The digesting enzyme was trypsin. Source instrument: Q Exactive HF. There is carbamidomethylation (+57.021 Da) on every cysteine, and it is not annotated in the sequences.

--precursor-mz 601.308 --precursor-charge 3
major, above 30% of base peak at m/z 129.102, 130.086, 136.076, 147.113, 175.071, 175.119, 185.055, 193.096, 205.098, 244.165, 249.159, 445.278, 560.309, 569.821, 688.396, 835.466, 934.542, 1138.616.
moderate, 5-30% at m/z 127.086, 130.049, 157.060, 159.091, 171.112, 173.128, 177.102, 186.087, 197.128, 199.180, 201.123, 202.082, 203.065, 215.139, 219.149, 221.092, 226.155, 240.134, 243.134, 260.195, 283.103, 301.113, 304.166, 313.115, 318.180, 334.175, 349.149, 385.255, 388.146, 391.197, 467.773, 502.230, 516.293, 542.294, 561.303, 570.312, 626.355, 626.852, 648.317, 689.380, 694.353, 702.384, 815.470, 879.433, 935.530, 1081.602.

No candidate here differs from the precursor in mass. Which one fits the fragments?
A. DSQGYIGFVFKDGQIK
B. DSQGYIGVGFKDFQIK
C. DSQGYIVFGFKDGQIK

Answer: A, DSQGYIGFVFKDGQIK.

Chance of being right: 0.99
Explained peaks:
- 136.076: imm. Y
- 129.102: y1-H2O+
- 835.466: y7+
- 175.071: a2+
- 1138.616: y10+
- 560.309: y5+
- 185.055: b2-H2O+
- 688.396: y6+
- 934.542: y8+
- 147.113: y1+
- 569.821: y10++
- 130.086: y1-NH3+
- 193.096: internal GY-CO
- 445.278: y4+
- 205.098: internal GF
- 203.065: b2+
- 301.113: internal DGQ
- 304.166: internal GFV
- 177.102: internal GF-CO
- 186.087: internal QG
- 260.195: y2+
- 221.092: internal GY
- 334.175: internal GYI
- 391.197: internal FKD
- 313.115: b3-H2O+
- 467.773: y8++
- 626.355: y11++
- 318.180: internal IGF
- 171.112: internal IG
- 349.149: internal QGY
- 542.294: y5-H2O+
- 1081.602: y9+
- 388.146: b4+
- 561.303: y10-NH3++